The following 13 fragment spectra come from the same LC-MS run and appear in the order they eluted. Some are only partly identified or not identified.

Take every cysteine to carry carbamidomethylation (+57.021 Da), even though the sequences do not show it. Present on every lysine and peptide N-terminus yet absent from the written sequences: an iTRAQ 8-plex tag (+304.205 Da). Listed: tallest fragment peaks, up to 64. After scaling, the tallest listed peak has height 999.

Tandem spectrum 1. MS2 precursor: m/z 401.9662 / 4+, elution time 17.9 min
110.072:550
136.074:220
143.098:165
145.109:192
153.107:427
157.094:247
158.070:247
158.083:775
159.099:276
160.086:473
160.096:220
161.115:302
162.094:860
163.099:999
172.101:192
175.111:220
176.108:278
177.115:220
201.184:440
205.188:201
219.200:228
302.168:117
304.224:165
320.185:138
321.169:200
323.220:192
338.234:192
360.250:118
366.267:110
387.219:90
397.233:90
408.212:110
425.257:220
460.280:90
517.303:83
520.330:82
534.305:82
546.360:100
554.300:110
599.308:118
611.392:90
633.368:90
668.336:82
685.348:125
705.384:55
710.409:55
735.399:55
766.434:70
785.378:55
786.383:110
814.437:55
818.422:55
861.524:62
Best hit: no peptide assigned

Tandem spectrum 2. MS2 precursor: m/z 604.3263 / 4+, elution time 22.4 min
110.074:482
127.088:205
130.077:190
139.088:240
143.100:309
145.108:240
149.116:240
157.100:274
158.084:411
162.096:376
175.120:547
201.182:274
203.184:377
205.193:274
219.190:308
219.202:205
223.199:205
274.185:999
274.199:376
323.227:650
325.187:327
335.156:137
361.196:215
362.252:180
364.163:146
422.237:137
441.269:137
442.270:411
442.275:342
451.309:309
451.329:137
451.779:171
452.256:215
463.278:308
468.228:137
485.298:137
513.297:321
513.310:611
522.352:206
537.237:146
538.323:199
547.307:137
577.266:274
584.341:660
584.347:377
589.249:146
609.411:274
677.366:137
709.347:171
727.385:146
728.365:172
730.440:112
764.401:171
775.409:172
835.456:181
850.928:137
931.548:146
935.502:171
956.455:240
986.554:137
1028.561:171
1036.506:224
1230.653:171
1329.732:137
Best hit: no confident match

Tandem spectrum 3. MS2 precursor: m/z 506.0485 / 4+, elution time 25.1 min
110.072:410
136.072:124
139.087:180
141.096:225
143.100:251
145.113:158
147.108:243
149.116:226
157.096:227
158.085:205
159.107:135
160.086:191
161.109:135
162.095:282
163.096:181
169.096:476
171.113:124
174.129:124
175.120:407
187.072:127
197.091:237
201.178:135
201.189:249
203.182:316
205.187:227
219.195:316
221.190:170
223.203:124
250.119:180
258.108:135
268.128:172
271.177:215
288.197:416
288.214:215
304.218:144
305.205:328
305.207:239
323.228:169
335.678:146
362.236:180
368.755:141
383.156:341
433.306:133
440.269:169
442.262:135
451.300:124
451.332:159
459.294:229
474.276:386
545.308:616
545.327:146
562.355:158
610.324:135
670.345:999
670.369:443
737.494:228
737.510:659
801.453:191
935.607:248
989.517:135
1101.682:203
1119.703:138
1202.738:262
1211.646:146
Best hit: none found

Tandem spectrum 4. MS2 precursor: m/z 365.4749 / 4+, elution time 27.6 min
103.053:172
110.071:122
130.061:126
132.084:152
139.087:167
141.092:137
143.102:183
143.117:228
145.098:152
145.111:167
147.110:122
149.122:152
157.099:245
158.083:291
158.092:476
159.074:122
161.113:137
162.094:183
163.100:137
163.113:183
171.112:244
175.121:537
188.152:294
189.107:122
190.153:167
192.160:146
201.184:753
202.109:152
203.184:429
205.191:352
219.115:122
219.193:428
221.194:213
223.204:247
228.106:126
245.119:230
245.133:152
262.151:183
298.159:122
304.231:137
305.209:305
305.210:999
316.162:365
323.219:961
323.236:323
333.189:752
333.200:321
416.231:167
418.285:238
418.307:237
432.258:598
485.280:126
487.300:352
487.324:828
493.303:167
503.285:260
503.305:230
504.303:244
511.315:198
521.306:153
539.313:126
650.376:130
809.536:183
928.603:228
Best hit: LIFLHVVASR [toss-up]
Annotated peaks: 175.121 y1, 262.151 y2, 333.189 y3, 432.258 y4, 521.306 y9++, 928.603 b5, 158.092 y1-NH3, 316.162 y3-NH3, 650.376 y6-H2O, 110.071 imm(H)

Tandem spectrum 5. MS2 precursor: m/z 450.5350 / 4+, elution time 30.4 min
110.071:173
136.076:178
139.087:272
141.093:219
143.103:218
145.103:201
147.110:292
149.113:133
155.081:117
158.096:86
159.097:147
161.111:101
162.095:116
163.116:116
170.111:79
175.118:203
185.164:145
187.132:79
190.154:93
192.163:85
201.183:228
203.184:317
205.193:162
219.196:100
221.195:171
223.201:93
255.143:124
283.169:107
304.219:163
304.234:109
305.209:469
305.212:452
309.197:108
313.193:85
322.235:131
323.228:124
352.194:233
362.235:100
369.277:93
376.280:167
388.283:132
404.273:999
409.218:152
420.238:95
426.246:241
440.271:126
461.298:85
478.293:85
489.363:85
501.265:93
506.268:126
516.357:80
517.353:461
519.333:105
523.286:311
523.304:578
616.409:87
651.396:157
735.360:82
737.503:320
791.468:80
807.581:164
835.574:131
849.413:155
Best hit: VLVLDKPGPPR [toss-up]
Annotated peaks: 175.118 y1, 426.246 y4, 523.304 y5, 404.273 b1, 255.143 y2-NH3, 352.194 y3-NH3, 409.218 y4-NH3, 506.268 y5-NH3, 376.280 a1, 489.363 a2, 305.212 tag ion

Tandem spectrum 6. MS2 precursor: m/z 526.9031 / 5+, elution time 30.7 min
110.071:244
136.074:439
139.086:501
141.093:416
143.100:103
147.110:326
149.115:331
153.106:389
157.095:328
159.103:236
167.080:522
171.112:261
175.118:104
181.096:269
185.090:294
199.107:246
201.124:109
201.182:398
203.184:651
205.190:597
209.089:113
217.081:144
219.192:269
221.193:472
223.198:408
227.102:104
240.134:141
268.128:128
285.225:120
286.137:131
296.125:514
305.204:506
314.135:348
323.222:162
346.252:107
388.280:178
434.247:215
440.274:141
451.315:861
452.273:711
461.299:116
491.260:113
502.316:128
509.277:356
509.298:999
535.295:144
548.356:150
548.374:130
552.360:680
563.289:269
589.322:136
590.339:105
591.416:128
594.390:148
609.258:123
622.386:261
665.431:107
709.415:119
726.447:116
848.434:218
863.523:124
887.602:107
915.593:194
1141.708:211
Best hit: FGLSKPSEPSEPTITK [likely]
Annotated peaks: 451.315 y1, 552.360 y2, 452.273 b1, 509.298 b2, 622.386 b3, 709.415 b4, 1141.708 b5, 594.390 a3

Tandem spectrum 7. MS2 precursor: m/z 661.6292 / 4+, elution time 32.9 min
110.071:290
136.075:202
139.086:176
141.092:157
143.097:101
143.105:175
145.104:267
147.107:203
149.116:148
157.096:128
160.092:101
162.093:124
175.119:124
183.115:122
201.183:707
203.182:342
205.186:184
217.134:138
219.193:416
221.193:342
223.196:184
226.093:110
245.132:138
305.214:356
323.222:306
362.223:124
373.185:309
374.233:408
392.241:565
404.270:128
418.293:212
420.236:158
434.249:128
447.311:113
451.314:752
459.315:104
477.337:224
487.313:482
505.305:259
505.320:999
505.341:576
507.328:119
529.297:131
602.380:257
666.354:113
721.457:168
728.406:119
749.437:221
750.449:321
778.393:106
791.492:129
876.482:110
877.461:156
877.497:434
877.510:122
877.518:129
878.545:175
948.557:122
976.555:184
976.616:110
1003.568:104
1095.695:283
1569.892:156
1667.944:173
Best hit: SLPFQVVNEETPKDK [very likely]
Mods: only the fixed ones
Share of listed intensity explained: 33%
Backbone bonds with an ion: 8 of 14
Organism: Felis catus
Annotated peaks: 451.314 y1, 1095.695 y4, 1667.944 y9, 392.241 b1, 505.320 b2, 602.380 b3, 749.437 b4, 877.510 b5, 976.555 b6, 487.313 b2-H2O, 477.337 a2, 373.185 int(PFQ), 305.214 tag ion

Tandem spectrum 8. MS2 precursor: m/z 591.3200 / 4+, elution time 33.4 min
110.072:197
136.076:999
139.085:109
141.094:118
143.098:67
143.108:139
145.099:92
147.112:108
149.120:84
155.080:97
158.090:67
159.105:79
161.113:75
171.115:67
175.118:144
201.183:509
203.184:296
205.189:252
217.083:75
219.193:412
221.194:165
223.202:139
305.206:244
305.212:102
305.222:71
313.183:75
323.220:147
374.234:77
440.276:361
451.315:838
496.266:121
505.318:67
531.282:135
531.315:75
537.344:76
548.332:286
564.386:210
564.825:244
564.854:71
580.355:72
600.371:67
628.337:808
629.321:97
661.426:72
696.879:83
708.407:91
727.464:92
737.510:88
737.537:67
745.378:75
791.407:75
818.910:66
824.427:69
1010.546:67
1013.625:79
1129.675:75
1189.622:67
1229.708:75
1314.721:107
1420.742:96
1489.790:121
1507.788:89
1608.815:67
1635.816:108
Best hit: not identified

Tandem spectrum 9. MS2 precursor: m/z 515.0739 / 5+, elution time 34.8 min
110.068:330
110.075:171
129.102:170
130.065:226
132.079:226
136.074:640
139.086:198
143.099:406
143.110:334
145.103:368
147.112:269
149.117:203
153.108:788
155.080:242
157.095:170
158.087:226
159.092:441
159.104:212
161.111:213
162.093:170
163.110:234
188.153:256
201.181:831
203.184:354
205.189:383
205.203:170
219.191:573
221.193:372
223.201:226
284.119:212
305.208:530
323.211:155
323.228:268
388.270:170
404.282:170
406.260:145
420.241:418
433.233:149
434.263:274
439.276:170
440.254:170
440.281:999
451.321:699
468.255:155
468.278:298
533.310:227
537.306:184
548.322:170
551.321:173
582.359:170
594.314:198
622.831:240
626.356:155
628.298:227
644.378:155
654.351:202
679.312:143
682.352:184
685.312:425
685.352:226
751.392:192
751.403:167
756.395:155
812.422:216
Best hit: not identified

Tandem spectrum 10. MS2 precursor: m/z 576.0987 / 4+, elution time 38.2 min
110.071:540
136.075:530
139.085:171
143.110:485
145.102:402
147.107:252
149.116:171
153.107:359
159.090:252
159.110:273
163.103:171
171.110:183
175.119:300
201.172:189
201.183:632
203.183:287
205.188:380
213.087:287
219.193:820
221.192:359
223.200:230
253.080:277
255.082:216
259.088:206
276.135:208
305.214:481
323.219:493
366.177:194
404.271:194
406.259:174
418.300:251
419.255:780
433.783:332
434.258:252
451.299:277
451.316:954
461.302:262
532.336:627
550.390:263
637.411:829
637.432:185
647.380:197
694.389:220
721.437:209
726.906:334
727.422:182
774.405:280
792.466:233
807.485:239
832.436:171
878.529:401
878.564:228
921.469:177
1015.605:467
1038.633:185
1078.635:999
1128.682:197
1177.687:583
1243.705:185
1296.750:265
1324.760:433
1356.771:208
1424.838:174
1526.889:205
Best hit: EKPDVFQLVSVK [near certain]
Mods: only the fixed ones
Share of listed intensity explained: 26%
Backbone bonds with an ion: 9 of 11
Organism: Felis catus
Annotated peaks: 451.316 y1, 550.390 y2, 637.411 y3, 434.258 b1, 433.783 b2++, 1078.635 b4, 1177.687 b5, 1324.760 b6, 726.906 b7++, 406.259 a1, 305.214 tag ion

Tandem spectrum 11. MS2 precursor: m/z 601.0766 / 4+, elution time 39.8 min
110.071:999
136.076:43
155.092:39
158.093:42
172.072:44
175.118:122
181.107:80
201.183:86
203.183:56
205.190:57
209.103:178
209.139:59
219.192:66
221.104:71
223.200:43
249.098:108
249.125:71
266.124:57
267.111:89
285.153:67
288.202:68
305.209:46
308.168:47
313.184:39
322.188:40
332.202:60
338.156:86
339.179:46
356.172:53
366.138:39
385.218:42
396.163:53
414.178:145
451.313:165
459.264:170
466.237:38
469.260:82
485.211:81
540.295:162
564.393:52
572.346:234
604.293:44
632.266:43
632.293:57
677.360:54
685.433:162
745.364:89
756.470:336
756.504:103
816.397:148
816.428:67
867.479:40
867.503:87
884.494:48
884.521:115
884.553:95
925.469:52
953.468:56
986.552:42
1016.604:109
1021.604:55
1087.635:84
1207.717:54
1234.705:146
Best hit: none found

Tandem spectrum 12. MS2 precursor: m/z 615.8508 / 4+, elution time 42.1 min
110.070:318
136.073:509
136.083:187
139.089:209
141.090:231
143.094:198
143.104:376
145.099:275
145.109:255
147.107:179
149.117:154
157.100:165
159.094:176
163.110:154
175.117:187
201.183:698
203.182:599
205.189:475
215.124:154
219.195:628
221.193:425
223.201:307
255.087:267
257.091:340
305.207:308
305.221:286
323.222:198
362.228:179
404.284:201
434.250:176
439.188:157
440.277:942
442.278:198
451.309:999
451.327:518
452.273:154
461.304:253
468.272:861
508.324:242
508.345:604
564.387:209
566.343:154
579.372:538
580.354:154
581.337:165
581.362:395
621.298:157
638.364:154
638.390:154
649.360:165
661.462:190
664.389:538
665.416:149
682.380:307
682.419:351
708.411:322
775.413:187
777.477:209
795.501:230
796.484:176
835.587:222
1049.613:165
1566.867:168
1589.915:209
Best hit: unidentified

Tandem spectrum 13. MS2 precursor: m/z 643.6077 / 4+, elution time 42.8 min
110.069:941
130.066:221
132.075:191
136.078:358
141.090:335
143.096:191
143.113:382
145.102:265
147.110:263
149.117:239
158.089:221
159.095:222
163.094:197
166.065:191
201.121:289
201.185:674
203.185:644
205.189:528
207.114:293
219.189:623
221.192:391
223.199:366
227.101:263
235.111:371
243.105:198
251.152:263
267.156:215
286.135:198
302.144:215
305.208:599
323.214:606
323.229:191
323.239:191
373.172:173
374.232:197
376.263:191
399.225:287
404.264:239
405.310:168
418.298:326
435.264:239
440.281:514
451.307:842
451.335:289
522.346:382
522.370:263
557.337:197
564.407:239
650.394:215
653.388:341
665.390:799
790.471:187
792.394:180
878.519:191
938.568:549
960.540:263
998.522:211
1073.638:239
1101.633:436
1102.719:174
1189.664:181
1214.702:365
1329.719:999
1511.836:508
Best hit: no reliable match

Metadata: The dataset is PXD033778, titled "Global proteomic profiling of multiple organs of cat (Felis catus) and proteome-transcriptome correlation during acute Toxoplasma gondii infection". The sample was taken from Felis catus. Recorded for this sample: time: 7 days post-infection. Digestion protease: trypsin. Spectra were acquired on TripleTOF 5600.